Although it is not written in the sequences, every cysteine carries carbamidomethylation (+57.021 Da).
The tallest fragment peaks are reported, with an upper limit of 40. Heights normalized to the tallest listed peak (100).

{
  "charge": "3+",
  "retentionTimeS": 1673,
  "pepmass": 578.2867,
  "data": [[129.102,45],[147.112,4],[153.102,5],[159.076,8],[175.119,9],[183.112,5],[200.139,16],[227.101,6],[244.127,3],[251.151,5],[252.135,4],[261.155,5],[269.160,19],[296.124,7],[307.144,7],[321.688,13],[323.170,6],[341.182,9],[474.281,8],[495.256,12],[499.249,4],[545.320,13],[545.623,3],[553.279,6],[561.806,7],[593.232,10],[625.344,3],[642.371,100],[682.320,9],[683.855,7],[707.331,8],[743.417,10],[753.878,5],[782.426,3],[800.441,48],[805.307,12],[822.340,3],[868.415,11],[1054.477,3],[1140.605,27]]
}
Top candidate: KAS[Phospho]PEPDKGTPAWIR
Match probability: 0.99
Formula: C74H118N21O25P
Calculated monoisotopic mass: 1731.8345 Da
Error: +2.2 ppm
Share of listed intensity explained: 75%
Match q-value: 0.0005
Source protein: Uncharacterized protein (SMACR_02208, A0A8S8ZUU3)
Residues: 166-180
Taxon: Sordaria macrospora
Measured neutral mass: 1731.838 Da
Assignments:
159.076	int. GT
175.119	y1
183.112	b2-NH3
200.139	b2
227.101	int. PE
244.127	int. DK
269.160	b3-H3PO4
321.688	y5++
341.182	int. PDK
474.281	y3
495.256	b5-H3PO4
499.249	int. PDKGT
545.320	y4
545.623	parent-H3PO4+++
561.806	y10-H2O++
593.232	b5
625.344	y5-NH3
642.371	y5
683.855	y12++
707.331	b7-H3PO4
743.417	y6
753.878	y14-H3PO4++
782.426	y7-H2O
800.441	y7
805.307	b7
1140.605	y10

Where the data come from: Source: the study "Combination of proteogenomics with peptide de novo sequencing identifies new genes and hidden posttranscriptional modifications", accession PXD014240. The biological source of the sample is Sordaria macrospora. Recorded for this sample: strain: R19027 (wild type); genotype: wild type; genome: PRJNA391581; material: mycelium; time: 7 days; medium: BMM liquid medium; method: trypsin digestion, pH 8. Peptides were produced with trypsin as the protease.